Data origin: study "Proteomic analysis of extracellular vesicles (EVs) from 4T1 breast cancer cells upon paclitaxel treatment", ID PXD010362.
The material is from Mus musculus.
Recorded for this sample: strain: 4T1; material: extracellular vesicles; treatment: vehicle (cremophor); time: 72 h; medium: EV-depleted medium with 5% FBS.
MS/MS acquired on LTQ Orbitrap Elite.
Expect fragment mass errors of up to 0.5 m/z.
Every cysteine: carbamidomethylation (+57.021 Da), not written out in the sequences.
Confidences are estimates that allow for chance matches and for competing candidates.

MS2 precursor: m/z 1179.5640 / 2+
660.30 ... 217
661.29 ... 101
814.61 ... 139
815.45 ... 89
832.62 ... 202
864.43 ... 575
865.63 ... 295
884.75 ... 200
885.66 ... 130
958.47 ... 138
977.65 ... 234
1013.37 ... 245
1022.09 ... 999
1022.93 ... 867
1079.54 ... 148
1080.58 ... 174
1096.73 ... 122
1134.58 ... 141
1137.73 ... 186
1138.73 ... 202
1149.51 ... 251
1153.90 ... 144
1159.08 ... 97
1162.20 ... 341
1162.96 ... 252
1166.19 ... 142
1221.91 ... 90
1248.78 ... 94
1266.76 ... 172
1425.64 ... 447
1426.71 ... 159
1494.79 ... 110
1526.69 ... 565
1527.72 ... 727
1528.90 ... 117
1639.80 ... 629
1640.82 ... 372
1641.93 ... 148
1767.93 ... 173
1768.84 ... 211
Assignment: LSDAGFKLTCQCLGFGSGHFR (99%)
Theoretical neutral mass: 2357.1045 Da | Bonds covered: 9 of 20 | Precursor neutral mass: 2357.113 Da | Stretches of unproven order: L1-S2, A4-F6, C10-Q11, C12-L13, G14-F15, G16-R21
Fragment ions:
y6	660.30
y8	864.43
y10	1137.73
y12	1425.64
y13	1526.69
y14	1639.80
y15	1767.93
y15++	884.75
y18++	1022.09
y19++	1079.54
b8	832.62
b13	1494.79
b8-H2O	814.61
y9 or y17-H2O++	977.65
y6 13C	661.29
y8 13C	865.63
y12 13C	1426.71
y14 13C	1640.82
y15 13C	1768.84